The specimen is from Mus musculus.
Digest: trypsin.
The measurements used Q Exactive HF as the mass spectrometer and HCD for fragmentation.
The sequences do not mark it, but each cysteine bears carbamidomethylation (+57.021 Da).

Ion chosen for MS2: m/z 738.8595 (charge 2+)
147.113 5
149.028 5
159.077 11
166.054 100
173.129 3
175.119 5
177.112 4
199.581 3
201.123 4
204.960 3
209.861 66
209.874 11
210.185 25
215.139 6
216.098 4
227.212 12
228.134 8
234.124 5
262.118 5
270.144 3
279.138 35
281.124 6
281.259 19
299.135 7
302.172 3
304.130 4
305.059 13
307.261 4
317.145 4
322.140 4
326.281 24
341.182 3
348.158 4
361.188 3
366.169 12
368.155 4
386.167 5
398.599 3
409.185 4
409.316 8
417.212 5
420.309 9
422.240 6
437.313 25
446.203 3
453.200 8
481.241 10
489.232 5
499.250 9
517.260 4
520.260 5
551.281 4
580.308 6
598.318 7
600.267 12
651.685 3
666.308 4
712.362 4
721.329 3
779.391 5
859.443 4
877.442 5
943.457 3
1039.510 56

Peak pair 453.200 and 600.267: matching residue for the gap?
The gap equals 147.067 and corresponds to phenylalanine (F), which has a residue mass of 147.068.

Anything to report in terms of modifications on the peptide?
Yes - oxidation on M14.

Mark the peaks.
166.054 = y1; 279.138 = y2; 366.169 = y3; 453.200 = y4; 600.267 = y5; 159.077 = b2; 216.098 = b3; 317.145 = b4; 517.260 = b6; 877.442 = b9; 215.139 = y2-CH4SO; 302.172 = y3-CH4SO; 348.158 = y3-H2O; 299.135 = b4-H2O; 386.167 = b5-H2O; 499.250 = b6-H2O; 598.318 = b7-H2O; 712.362 = b8-H2O; 304.130 = internal FSS-H2O; 322.140 = internal FSS; 361.188 = internal VNF; 409.185 = internal NFF

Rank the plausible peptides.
{"SAGTSLVNFFSSLM(ox)": "very strong, 99%"}